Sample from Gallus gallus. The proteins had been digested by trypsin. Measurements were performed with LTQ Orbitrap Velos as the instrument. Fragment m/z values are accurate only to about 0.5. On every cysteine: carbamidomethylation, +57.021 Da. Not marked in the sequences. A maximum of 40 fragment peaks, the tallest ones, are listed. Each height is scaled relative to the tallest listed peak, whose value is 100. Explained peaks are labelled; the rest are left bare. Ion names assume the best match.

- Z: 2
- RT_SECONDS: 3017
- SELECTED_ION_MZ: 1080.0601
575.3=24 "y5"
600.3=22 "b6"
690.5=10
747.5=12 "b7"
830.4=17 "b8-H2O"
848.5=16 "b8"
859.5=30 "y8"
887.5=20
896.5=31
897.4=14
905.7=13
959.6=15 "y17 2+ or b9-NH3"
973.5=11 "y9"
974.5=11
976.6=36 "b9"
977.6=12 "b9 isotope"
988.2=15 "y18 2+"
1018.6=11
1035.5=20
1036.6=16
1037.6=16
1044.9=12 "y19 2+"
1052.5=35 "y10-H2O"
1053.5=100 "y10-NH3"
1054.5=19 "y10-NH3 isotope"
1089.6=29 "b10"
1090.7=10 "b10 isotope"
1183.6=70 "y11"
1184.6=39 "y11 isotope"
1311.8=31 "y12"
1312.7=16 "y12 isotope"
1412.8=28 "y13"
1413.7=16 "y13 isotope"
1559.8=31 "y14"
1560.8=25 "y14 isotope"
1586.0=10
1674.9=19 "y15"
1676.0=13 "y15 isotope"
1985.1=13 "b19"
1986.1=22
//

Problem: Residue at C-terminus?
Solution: It is arginine (R).

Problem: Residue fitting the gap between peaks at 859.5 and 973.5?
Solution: The gap amounts to 114.0; the matching residue is asparagine (N) at residue mass 114.0.

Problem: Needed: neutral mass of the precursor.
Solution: The m/z less the proton mass (1.00728), all multiplied by 2, is 2158.106 Da.

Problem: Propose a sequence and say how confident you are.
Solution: ALGKDDFTKIPNGLNGVEDR
Confidence in the match: 0.99
Competing matches: none

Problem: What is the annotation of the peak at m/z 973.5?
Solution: The peak at m/z 973.5 is the ion y9, which here means the last 9 residues (NGLNGVEDR), charge 1+.